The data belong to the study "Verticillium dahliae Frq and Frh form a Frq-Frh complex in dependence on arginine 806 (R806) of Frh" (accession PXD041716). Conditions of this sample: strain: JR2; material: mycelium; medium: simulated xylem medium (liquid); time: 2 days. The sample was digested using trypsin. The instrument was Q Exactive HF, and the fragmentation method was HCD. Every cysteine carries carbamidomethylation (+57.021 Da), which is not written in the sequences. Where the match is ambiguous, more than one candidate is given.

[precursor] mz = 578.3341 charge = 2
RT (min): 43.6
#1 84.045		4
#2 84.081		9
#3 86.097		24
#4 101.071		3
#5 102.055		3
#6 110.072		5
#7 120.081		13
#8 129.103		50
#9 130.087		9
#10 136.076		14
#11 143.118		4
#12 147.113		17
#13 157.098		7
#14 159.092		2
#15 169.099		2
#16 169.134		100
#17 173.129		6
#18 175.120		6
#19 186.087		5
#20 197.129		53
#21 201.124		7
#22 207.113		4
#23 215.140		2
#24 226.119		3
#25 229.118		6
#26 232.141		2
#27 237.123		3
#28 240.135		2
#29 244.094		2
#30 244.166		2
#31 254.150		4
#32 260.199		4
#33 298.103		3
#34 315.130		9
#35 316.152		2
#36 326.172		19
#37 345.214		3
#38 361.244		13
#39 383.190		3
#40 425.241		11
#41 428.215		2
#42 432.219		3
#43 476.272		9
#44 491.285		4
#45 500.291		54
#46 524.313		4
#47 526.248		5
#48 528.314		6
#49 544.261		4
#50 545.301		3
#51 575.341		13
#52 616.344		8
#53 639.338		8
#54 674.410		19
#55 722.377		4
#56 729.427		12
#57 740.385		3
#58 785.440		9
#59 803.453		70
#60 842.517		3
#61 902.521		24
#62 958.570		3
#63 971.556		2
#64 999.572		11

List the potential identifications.
GVPVEVVDTIK [confident, 99%]

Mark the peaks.
imm E-H2O: 84.05
imm K-NH3: 84.08
imm L/I: 86.10
imm E: 102.06
a2+: 129.10
y1-NH3+: 130.09
y1+: 147.11
b2+: 157.10
internal VP-CO: 169.13
internal VP: 197.13
internal VE-CO: 201.12
internal TI: 215.14
internal VE: 229.12
b3+: 254.15
y2+: 260.20
internal VDT: 316.15
internal PVE: 326.17
y3+: 361.24
internal VPVE: 425.24
y4+: 476.27
y9-H2O++: 491.29
y9++: 500.29
y5+: 575.34
internal PVEVVD: 639.34
y6+: 674.41
y7-H2O+: 785.44
y7+: 803.45
y8+: 902.52
y9+: 999.57